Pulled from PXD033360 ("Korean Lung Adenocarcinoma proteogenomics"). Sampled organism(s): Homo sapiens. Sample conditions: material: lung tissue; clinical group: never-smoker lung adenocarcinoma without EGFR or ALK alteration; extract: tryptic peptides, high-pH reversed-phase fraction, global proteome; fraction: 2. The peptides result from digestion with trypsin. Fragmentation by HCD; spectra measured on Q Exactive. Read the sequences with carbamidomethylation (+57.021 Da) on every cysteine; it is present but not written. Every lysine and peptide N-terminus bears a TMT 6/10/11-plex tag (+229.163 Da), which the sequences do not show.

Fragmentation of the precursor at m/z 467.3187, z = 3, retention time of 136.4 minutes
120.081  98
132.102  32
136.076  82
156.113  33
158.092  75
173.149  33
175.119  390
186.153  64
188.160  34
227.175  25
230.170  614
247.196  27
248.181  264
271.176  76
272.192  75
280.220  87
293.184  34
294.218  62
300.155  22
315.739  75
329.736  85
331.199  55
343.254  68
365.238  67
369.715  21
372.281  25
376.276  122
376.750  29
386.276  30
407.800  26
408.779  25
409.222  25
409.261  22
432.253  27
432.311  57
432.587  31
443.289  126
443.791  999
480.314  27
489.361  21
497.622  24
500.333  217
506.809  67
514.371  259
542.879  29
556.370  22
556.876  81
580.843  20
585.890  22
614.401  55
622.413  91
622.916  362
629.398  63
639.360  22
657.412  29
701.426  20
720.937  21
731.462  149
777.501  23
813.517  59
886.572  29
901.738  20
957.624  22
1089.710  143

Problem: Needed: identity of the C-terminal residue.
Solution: Arginine, symbol R.

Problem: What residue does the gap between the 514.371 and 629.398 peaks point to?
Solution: Taking the difference yields 115.027, in agreement with aspartate (D), residue mass 115.027.

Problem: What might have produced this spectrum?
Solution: KAIDIILR
Confidence: confident, 99%
Other candidates: -

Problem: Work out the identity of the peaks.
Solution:
158.09: y1-NH3
175.12: y1
227.18: internal II
230.17: intact tag
271.18: y2-NH3
294.22: b1++
300.16: internal AID
329.74: b2++
386.28: b3++
443.79: b4++
500.33: b5++
514.37: y4
556.88: b6++
629.40: y5
813.52: y7
886.57: b4

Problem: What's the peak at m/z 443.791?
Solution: The peak at m/z 443.791 is the ion b4++, which here means the first 4 residues (KAID), charge 2+.